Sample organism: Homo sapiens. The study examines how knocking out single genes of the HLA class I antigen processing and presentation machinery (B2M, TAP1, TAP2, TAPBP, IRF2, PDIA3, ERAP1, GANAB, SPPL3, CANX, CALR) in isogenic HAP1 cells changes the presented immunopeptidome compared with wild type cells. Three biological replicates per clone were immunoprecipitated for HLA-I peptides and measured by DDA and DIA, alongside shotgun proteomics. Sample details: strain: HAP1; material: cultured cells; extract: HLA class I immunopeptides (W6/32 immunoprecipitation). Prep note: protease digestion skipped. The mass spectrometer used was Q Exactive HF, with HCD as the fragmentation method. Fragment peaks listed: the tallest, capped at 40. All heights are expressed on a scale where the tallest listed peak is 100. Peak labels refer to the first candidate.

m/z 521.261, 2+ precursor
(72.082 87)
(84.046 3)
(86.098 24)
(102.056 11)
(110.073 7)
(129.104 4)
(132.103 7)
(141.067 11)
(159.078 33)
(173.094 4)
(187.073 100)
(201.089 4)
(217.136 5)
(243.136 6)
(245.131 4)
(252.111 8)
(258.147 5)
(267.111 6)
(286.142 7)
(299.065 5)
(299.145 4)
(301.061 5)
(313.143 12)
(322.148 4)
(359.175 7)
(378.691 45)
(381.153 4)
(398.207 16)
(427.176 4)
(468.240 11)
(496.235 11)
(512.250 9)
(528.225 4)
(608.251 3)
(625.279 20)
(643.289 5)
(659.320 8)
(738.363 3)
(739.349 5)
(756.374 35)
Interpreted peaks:
y1 +I 132.10
y3 +HE 398.21
y4 +N 512.25
y5 +F 659.32
y6 +P 756.37
y6 2+ 378.69
b2 +GE 187.07
b3 +V 286.14
y2-H2O 243.14
y6-H2O 738.36
y6-NH3 739.35
a2 159.08
a3 258.15
PF-CO internal 217.14
PF internal 245.13
NH internal 252.11
HE internal 267.11
PFN internal 359.18
NHE internal 381.15
PFNH internal 496.24
FNHE internal 528.23
PFNHE internal 625.28
V immonium 72.08
E-H2O immonium 84.05
L/I immonium 86.10
E immonium 102.06
H immonium 110.07
Sequence: GEVPFNHEI
Probability: 0.99
Modifications: none
Molecular formula: C47H68N12O15
Monoisotopic mass: 1040.4927 Da
Intensity explained: 86%
Bond coverage: 6 of 8
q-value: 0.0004
Source protein: COP9 signalosome complex subunit 6 (COPS6, Q7L5N1)
Residues: 248-256
Protein's organism: Homo sapiens
Precursor neutral mass: 1040.507 Da
Stretches of unproven order: G1-E2, H7-E8